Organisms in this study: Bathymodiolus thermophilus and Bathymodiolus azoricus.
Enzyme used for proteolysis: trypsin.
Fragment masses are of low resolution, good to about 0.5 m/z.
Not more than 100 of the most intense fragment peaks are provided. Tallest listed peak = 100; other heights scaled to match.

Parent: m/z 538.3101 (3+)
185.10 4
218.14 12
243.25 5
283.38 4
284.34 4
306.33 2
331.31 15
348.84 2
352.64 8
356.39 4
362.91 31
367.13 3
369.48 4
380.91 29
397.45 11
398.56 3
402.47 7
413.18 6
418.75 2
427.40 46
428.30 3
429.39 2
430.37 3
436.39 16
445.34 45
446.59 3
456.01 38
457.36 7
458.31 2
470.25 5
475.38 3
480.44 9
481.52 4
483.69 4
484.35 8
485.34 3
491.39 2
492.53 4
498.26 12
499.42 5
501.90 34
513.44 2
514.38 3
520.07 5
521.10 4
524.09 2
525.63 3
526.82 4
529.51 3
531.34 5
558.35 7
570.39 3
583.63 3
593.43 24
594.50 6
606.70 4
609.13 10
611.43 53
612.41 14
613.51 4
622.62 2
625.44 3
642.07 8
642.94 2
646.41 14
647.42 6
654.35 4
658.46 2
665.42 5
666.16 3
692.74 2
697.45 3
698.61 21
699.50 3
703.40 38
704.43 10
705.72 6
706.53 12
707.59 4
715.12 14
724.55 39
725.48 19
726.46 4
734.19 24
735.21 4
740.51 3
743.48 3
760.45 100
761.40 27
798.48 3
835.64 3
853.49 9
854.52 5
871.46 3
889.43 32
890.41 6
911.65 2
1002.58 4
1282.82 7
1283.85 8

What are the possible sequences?
IAVLTLLEGGDEALAK
Chance of being right: 99%

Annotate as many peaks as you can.
- y8, 760.45
- b6, 611.43
- b8 2+, 427.40
- y9 2+, 445.34
- b7, 724.55
- b9 2+, 456.01
- y7, 703.40
- y10 2+, 501.90
- y9, 889.43
- b7 2+, 362.91
- y8 2+, 380.91
- y8 isotope, 761.40
- b6-H2O, 593.43
- b15 2+, 734.19
- b14 2+, 698.61
- b7 isotope, 725.48
- y9-H2O 2+, 436.39
- y3, 331.31
- y6, 646.41
- y14 2+, 715.12
- b6 isotope, 612.41
- b5, 498.26
- y2, 218.14
- b7-H2O, 706.53
- b4, 397.45
- y7 isotope, 704.43
- y12 2+, 609.13
- b8, 853.49
- b5-H2O, 480.44
- b10 2+, 484.35
- y11 2+, 558.35
- b13, 1282.82
- y9 isotope, 890.41
- b6-H2O isotope, 594.50
- y6 isotope, 647.42
- b8 isotope, 854.52
- y5, 531.34
- b5 isotope, 499.42
- y13 2+, 665.42
- b7-H2O isotope, 707.59
- y10, 1002.58
- b2, 185.10
- b5-H2O isotope, 481.52
- b4 isotope, 398.56

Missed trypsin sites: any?
No, none.

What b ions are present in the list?
b2, b4, b5, b6, b7, b8, b9, b10, b13, b14 and b15.